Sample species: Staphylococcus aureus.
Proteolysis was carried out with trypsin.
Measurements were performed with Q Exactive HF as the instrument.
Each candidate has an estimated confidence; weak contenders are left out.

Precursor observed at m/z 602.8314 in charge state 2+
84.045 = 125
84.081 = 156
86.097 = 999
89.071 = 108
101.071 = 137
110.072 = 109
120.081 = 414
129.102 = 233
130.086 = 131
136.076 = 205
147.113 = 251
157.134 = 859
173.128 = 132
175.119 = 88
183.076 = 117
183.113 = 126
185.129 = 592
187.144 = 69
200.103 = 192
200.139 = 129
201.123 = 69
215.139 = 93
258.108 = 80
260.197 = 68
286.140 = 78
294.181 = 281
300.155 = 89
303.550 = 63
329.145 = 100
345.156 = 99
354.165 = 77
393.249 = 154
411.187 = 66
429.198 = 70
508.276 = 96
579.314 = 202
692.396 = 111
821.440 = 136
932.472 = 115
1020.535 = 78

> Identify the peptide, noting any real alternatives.
1. ALAQEIADVFK (confidence 99%)

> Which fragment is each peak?
84.045 → imm. E-H2O
84.081 → imm. K-NH3
86.097 → imm. L/I
101.071 → imm. Q
120.081 → imm. F
129.102 → y1-H2O
130.086 → y1-NH3
147.113 → y1
157.134 → a2
185.129 → b2
200.103 → int AQ
258.108 → int QE
286.140 → int ADV
294.181 → y2
300.155 → int IAD
329.145 → int AQE
393.249 → y3
429.198 → int EIAD
508.276 → y4
579.314 → y5
692.396 → y6
821.440 → y7
932.472 → y8-NH3
1020.535 → y9

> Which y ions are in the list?
y1, y2, y3, y4, y5, y6, y7 and y9.